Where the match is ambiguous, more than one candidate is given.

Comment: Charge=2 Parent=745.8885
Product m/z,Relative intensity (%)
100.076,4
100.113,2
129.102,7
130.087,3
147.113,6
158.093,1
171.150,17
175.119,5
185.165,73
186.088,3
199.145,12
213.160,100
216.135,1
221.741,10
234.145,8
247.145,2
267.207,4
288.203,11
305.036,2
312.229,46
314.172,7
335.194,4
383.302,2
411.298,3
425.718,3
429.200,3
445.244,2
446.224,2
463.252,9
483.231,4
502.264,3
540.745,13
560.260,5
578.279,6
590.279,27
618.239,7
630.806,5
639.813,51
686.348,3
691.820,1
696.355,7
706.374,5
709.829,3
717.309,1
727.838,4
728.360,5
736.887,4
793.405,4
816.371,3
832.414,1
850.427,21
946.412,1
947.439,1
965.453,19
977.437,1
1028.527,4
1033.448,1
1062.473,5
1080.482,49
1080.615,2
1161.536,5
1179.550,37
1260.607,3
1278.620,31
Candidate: VIVVDDGSKDQTSK
Estimated probability: 0.99
Modified residues: none | Bonds covered: 13 of 13 | Protein: Dolichyl-phosphate beta-glucosyltransferase (ALG5, Q9Y673) | Organism: Homo sapiens | Measured neutral mass: 1489.762 Da | Stretches of unproven order: none
Peak identities: 129.10 = y1-H2O+; 130.09 = y1-NH3+; 147.11 = y1+; 171.15 = internal-VV-CO; 185.17 = a2+; 199.15 = internal-VV; 213.16 = b2+; 216.14 = y2-H2O+; 234.15 = y2+; 312.23 = b3+; 314.17 = internal-VVD; 335.19 = y3+; 383.30 = a4+; 411.30 = b4+; 425.72 = y8++; 429.20 = internal-VVDD; 445.24 = y4-H2O+; 446.22 = y4-NH3+; 463.25 = y4+; 483.23 = y9++; 540.75 = y10++; 578.28 = y5+; 590.28 = y11++; 630.81 = y12-H2O++; 639.81 = y12++; 696.36 = y13++; 706.37 = y6+; 736.89 = precursor-H2O++; 793.41 = y7+; 832.41 = y8-H2O+; 850.43 = y8+; 947.44 = y9-H2O+; 965.45 = y9+; 1028.53 = b10+; 1062.47 = y10-H2O+; 1080.48 = y10+; 1161.54 = y11-H2O+; 1179.55 = y11+; 1260.61 = y12-H2O+; 1278.62 = y12+

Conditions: The sample was taken from Homo sapiens. Peptides were fragmented with HCD.